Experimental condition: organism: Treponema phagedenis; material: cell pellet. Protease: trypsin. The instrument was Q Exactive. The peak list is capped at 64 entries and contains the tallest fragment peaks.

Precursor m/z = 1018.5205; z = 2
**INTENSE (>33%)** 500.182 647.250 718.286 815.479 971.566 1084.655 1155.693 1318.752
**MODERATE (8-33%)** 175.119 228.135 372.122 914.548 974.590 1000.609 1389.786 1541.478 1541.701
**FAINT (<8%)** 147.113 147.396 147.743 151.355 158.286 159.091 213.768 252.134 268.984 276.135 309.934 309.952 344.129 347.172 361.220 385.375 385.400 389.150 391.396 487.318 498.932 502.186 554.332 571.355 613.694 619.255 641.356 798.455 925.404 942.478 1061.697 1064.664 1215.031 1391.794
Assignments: y1 +R 175.119 | y3 +SV 361.220 | y5 +PI 571.355 | y7 +PF 815.479 | y8 +V 914.548 | y9 +G 971.566 | y10 +I 1084.655 | y11 +A 1155.693 | y12 +Y 1318.752 | y13 +A 1389.786 | b3 +C[Pyro-carbamidomethyl]EV 372.122 | b4 +Q 500.182 | b5 +F 647.250 | b6 +A 718.286 | y5-NH3 554.332 | y7-NH3 798.455 | a3 344.129 | a5 619.255 | int(VQ) 228.135 | int(QF) 276.135 | int(QFA) 347.172
Matches:
1) C[Pyro-carbamidomethyl]EVQFAYAIGVPFPISVR, 70%